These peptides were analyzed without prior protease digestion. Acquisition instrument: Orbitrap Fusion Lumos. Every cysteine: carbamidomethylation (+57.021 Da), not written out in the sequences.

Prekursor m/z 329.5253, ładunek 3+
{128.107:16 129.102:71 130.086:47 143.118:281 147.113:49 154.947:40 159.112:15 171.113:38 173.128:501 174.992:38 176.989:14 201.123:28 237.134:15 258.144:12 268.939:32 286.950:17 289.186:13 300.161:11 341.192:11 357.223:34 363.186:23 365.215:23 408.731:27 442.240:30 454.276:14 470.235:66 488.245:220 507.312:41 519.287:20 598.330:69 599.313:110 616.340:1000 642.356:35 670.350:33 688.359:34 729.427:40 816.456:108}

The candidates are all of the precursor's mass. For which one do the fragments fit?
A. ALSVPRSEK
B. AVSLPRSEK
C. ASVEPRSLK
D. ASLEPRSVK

B (AVSLPRSEK). b and y ions matched in the spectrum: 4 for A, 10 for B, 4 for C and 1 for D.

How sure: very high, 99%
Assigned peaks: 147.113 -> y1 | 363.186 -> y3 | 519.287 -> y4 | 616.340 -> y5 | 729.427 -> y6 | 365.215 -> y6^2+ | 816.456 -> y7 | 408.731 -> y7^2+ | 171.113 -> b2 | 258.144 -> b3 | 129.102 -> y1-H2O | 130.086 -> y1-NH3 | 598.330 -> y5-H2O | 599.313 -> y5-NH3 | 300.161 -> y5-NH3^2+ | 143.118 -> a2 | 173.128 -> internal-SL-CO | 201.123 -> internal-SL | 341.192 -> internal-PRS | 454.276 -> internal-SLPR | 470.235 -> internal-PRSE